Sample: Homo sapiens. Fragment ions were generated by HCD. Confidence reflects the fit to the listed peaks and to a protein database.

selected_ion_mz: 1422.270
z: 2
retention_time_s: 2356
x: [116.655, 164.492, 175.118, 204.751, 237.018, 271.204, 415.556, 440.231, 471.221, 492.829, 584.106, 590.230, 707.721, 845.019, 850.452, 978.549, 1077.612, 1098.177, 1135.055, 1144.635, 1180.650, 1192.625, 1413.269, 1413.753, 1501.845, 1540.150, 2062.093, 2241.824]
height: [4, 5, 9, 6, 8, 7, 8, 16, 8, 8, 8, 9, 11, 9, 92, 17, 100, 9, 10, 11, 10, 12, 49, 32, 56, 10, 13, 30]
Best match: IIEQAGGLATTGTQPVLDVKPEAIHQR via the M+1 peak, likely; else IIEQAGGLATTGTQ[+0.9840]PVLDVKPEAIHQR, unlikely
Protein match: Fructose-1,6-bisphosphatase isozyme 2 (FBP2, O00757) | Organism: Homo sapiens | Measured neutral mass: 2842.525 Da (M+1 peak)
Marked peaks under the best match: 1077.61: y9; 850.45: y7; 1501.85: y13; 1413.27: precursor-NH3 2+; 978.55: y8; 440.23: y3; 1192.63: y10; 1144.64: y22 2+; 175.12: y1